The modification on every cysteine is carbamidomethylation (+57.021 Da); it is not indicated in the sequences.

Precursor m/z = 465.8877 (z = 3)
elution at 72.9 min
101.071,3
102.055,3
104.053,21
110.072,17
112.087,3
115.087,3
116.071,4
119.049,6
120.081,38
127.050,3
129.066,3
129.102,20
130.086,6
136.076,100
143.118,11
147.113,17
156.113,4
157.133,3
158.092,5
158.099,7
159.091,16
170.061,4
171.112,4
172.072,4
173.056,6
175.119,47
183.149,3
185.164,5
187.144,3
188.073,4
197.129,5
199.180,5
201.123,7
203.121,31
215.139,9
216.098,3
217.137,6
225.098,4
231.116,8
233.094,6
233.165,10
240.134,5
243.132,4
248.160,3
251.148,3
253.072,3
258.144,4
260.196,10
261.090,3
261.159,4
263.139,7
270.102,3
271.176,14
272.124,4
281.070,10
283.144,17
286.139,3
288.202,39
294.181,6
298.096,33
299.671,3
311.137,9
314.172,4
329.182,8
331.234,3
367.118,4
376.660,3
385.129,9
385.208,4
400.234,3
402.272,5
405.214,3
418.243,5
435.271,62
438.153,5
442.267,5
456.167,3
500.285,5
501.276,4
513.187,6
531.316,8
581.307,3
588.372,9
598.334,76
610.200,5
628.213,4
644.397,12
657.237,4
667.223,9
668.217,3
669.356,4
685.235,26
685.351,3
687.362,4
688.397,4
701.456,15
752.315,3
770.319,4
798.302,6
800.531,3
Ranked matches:
#1 CHSAGDGLYFLR, near certain
Calculated mass: 1394.6401 Da | Matched intensity: 60% | Bond coverage: 10 of 11 | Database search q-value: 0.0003 | Observed mass: 1394.641 Da | Stretches of unproven order: C1-H2
Identified fragments: 136.08 -> Y immonium; 598.33 -> y4; 435.27 -> y3; 175.12 -> y1; 288.20 -> y2; 120.08 -> F immonium; 298.10 -> b2; 685.24 -> b7; 283.14 -> int(YF-CO); 110.07 -> H immonium; 271.18 -> y2-NH3; 143.12 -> int(GL-CO); 233.17 -> int(FL-CO); 385.13 -> b3; 667.22 -> b7-H2O; 311.14 -> int(YF); 513.19 -> b5; 173.06 -> int(GD); 418.24 -> y3-NH3; 610.20 -> b6-H2O; 158.09 -> y1-NH3; 438.15 -> b4-H2O; 261.16 -> int(FL); 628.21 -> b6; 225.10 -> int(HS); 657.24 -> a7; 171.11 -> int(GL); 367.12 -> b3-H2O; 216.10 -> int(SAG); 581.31 -> y4-NH3; 299.67 -> y4(2+); 270.10 -> a2; 286.14 -> int(DGL); 101.07 -> int(AG-CO); 112.09 -> R-NH3 immonium; 129.07 -> int(AG); 456.17 -> b4

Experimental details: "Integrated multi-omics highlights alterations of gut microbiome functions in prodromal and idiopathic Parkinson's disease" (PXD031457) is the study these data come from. Fecal proteins reduced (DTT), alkylated (iodoacetamide), SP3 bead clean-up, trypsin digestion, two peptide elution fractions; nanoLC on Acclaim PepMap C18 coupled via TriVersa NanoMate to Q Exactive HF, full MS 350-1550 m/z at 120,000 resolution, label-free. The sample: organism: human gut metagenome; material: feces. Enzyme used for proteolysis: trypsin. Instrument: Q Exactive HF.